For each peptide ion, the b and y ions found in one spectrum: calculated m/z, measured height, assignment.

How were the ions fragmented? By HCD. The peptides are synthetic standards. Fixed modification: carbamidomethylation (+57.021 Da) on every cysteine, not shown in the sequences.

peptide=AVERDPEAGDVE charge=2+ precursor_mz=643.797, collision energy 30
148.060 20 y1
171.113 12 b2
247.129 21 y2
399.193 5 b7++
434.712 10 b8++
456.257 7 b4
463.222 7 b9++
490.214 4 y5
520.736 28 b10++
571.283 10 b5
797.379 26 b7
868.416 15 b8
925.437 13 b9
1040.464 100 b10
1116.480 5 y10
1139.533 10 b11

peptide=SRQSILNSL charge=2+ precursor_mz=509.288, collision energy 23
132.102 31 y1
219.134 67 y2
244.140 4 b2
333.177 25 y3
343.203 5 b6++
372.199 4 b3
400.225 13 b7++
443.741 58 b8++
446.261 15 y4
459.231 5 b4
572.315 73 b5
685.399 100 b6
799.442 95 b7
886.474 40 b8

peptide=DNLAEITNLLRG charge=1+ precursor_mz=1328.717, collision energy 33
230.077 7 b2
232.140 3 y2
343.161 12 b3
345.224 6 y3
414.198 10 b4
458.309 4 y4
543.241 21 b5
572.352 4 y5
656.325 9 b6
673.399 4 y6
757.373 6 b7
786.483 29 y7
871.416 4 b8
984.500 16 b9
986.563 4 y9
1099.647 4 y10
1213.690 100 y11
1253.685 11 b11

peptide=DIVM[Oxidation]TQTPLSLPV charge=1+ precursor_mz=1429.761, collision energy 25
215.139 5 y2
328.187 3 b3
328.223 2 y3
475.222 16 b4
576.270 11 b5
625.392 57 y6
704.328 21 b6
726.440 13 y7
805.376 100 b7
854.498 2 y8
902.429 4 b8
1015.513 23 b9
1102.545 22 b10
1215.629 44 b11

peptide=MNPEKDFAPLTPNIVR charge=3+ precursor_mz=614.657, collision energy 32
175.119 8 y1
246.091 32 b2
274.187 4 y2
299.687 25 y5++
350.211 7 y6++
387.271 4 y3
455.279 14 y8++
472.186 2 b4
501.314 11 y4
515.737 4 b9++
572.279 1 b10++
598.367 100 y5
671.329 2 b12++
685.893 4 y12++
699.415 46 y6
715.308 3 b6
798.941 11 y14++
812.499 16 y7
855.962 1 y15++
862.376 3 b7
909.552 51 y8
933.413 13 b8
980.589 7 y9
1127.657 4 y10
1143.550 1 b10
1242.684 4 y11

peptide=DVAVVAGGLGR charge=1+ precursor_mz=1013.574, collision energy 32
175.119 19 y1
215.103 7 b2
232.140 5 y2
286.140 49 b3
385.208 58 b4
402.246 7 y4
459.267 9 y5
484.277 20 b5
530.305 11 y6
555.314 8 b6
612.335 13 b7
629.373 6 y7
669.357 11 b8
728.441 4 y8
782.441 6 b9
799.478 7 y9
898.547 100 y10

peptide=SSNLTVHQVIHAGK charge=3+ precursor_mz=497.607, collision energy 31
147.113 9 y1
175.071 36 b2
204.134 16 y2
275.171 26 y3
289.114 13 b3
402.198 4 b4
412.230 24 y4
445.254 60 y8++
494.788 24 y9++
525.314 16 y5
545.312 69 y10++
601.854 61 y11++
624.383 18 y6
658.875 100 y12++
702.391 41 y13++
752.441 25 y7
889.500 36 y8
988.569 10 y9
1089.616 10 y10

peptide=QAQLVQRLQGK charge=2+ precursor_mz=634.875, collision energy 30
147.113 17 y1
200.103 39 b2
204.134 58 y2
328.162 48 b3
332.193 18 y3
414.756 6 y7++
441.246 20 b4
445.277 12 y4
469.283 3 b8++
471.298 14 y8++
535.327 39 y9++
540.314 9 b5
561.823 20 b10++
570.846 35 y10++
601.378 35 y5
729.437 83 y6
824.474 12 b7
828.505 100 y7
937.558 21 b8
941.589 91 y8
1065.616 35 b9
1069.648 67 y9
1122.638 6 b10
1140.685 18 y10